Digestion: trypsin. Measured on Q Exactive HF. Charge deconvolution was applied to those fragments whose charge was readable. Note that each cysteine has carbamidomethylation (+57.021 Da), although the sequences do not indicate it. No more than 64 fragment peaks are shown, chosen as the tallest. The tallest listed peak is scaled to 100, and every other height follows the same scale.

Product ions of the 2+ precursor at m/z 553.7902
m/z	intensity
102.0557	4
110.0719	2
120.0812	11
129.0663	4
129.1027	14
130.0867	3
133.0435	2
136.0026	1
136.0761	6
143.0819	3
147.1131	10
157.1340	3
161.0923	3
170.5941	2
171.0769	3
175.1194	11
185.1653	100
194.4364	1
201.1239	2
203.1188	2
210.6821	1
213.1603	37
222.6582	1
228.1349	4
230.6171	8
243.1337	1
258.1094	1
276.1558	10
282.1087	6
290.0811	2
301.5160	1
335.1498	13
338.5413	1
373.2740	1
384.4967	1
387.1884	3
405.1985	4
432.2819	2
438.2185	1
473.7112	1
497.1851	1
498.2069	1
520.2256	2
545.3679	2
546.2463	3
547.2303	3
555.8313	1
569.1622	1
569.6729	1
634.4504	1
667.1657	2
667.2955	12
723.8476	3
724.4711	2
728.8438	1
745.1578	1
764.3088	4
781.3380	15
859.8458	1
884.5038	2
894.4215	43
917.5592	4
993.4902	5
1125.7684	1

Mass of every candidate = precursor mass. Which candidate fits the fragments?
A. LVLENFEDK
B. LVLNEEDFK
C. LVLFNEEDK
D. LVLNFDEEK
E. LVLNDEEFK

D, peptide LVLNFDEEK.

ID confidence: 99%
Peak assignments:
  147.1131 y1
  276.1558 y2
  405.1985 y3
  520.2256 y4
  667.2955 y5
  781.3380 y6
  894.4215 y7
  993.4902 y8
  213.1603 b2
  129.1027 y1-H2O
  130.0867 y1-NH3
  387.1884 y3-H2O
  764.3088 y6-NH3
  185.1653 a2
  228.1349 internal LN
  102.0557 imm E
  120.0812 imm F